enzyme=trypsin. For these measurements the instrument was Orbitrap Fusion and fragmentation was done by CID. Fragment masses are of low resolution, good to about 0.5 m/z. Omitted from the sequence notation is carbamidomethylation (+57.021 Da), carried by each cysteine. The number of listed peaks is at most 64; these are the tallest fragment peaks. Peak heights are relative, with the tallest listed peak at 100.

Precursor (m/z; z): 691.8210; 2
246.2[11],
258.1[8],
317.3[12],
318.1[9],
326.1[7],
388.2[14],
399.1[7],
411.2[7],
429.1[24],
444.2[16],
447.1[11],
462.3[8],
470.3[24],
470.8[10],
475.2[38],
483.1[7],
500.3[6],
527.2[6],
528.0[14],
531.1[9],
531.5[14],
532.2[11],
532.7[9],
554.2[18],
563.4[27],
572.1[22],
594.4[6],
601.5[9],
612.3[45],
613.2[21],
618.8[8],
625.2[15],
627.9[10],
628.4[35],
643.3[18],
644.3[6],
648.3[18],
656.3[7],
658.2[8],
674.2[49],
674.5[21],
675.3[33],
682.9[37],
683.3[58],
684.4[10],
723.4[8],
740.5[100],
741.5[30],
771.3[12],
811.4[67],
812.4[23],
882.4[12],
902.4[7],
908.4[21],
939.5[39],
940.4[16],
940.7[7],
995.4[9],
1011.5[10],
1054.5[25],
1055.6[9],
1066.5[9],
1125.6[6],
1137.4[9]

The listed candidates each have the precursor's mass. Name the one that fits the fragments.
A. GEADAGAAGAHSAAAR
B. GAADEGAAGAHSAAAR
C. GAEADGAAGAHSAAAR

Option C. b and y ions matched to peaks: 22 for A, 20 for B and 25 for C.

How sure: 99%
Interpreted peaks:
y2+ 246.2
b3+ 258.1
y3+ 317.3
y4+ 388.2
b5+ 444.2
y11++ 470.3
y5+ 475.2
b6-H2O+ 483.1
b7-H2O+ 554.2
y13++ 563.4
b7+ 572.1
y6-H2O+ 594.4
y6+ 612.3
y6+ 13C 613.2
b8-H2O+ 625.2
y14++ 627.9
b8+ 643.3
b8+ 13C 644.3
precursor-H2O++ 682.9
y8-NH3+ 723.4
y8+ 740.5
y8+ 13C 741.5
b10+ 771.3
y9+ 811.4
y9+ 13C 812.4
y10+ 882.4
b11+ 908.4
y11+ 939.5
y11+ 13C 940.4
b12+ 995.4
y12+ 1054.5
y12+ 13C 1055.6
b13+ 1066.5
y13+ 1125.6
b14+ 1137.4